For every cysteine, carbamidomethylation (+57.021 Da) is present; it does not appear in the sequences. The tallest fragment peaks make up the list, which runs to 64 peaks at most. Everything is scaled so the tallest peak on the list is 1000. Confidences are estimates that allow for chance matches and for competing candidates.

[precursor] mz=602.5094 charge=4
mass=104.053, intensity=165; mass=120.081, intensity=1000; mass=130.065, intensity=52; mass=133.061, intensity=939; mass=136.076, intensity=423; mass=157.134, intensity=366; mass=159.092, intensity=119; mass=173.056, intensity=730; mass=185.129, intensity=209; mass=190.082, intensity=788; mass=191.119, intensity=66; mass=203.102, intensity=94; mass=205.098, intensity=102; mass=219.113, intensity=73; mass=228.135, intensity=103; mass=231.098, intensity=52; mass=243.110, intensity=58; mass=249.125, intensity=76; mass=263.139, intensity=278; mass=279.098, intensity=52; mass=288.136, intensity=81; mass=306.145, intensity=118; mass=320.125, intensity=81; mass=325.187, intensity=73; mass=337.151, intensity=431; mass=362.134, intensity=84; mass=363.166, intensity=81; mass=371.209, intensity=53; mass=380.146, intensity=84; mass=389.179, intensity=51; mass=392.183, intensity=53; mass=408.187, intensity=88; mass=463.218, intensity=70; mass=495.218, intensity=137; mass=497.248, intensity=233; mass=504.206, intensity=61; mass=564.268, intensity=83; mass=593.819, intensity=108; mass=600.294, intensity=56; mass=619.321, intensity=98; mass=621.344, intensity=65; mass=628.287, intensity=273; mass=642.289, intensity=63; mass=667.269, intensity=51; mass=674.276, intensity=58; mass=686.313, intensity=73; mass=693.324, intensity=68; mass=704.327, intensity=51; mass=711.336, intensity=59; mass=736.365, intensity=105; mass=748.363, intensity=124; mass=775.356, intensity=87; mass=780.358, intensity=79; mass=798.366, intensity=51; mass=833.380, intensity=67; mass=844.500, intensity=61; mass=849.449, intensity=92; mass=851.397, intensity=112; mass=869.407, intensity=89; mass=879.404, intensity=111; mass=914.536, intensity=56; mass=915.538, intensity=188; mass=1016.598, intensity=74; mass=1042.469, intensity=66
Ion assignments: 371.209 [y3], 619.321 [y5], 748.363 [y6], 879.404 [y7], 1042.469 [y8], 497.248 [b4], 249.125 [b4++], 628.287 [b5], 775.356 [b6], 674.276 [b11-H2O++], 600.294 [a5], 104.053 [imm(M)], 120.081 [imm(F)], 136.076 [imm(Y)]
Peptide call: NRPEMFTEMNDYMETFSHK
Certainty: good
Lower-ranked matches: n/a
Formula: C103H151N27O34S3; Monoisotopic mass: 2406.0079 Da; Precursor error: +0.3 ppm; Cleavages seen: 8 of 18; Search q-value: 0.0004; Source protein: Sorting nexin 7 (SNX7, A0A8V0ZR21); Protein positions: 242-260; Taxon: Gallus gallus; Precursor neutral mass: 2406.008 Da

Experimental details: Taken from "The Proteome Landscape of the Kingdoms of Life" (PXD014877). Experimental condition: organism: Gallus gallus; fraction: high-pH fraction 7. Digestion was done with trypsin. Peptides were fragmented with HCD and the spectra were recorded on Q Exactive.